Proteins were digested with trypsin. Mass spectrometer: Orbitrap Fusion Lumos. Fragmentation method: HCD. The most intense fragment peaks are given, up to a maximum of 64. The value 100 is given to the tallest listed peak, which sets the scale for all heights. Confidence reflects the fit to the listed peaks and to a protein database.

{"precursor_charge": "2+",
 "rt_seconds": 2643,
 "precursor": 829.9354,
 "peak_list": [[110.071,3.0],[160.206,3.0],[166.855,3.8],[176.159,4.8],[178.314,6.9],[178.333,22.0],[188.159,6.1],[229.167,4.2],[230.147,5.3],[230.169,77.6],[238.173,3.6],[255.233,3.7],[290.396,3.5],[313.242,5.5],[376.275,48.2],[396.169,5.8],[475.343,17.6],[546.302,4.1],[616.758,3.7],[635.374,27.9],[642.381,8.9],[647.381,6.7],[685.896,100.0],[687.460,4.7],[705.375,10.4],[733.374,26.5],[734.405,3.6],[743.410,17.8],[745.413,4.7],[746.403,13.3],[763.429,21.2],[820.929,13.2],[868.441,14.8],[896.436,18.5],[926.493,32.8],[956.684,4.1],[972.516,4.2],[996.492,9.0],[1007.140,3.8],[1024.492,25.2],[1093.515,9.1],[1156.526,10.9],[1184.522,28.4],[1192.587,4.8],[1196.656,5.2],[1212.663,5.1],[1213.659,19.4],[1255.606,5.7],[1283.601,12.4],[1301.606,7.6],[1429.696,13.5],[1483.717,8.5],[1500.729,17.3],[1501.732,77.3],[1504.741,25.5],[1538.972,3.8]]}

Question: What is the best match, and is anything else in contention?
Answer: (+42.01)-MDSK(+229.16)YQC(+57.02)VK(+229.16)
Confidence: almost certain

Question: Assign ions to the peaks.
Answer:
| m/z | ion |
|---|---|
| 376.275 | y1 |
| 475.343 | y2 |
| 635.374 | y3 |
| 763.429 | y4 |
| 926.493 | y5 |
| 642.381 | y6^2 |
| 685.896 | y7^2 |
| 743.410 | y8^2 |
| 733.374 | b4 |
| 896.436 | b5 |
| 1024.492 | b6 |
| 1184.522 | b7 |
| 1283.601 | b8 |
| 746.403 | y4-NH3 |
| 734.405 | y8-H2O^2 |
| 705.375 | a4 |
| 868.441 | a5 |
| 1156.526 | a7 |
| 1255.606 | a8 |
| 820.929 | precursor-H2O^2 |
| 230.169 | whole tag |

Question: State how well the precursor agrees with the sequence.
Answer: The calculated m/z equals 829.9359; accordingly, the error equals -0.7 ppm.

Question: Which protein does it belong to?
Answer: Aldo-keto reductase family 1 member C1 (AKR1C1, Q04828), residues 1 to 9; the same sequence is also encoded elsewhere (other genes: 1).

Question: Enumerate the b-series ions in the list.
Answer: b4, b5, b6, b7 and b8.

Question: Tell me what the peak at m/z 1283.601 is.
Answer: The identity of the m/z 1283.601 peak is b8: the first 8 residues (MDSKYQCV), charge 1+.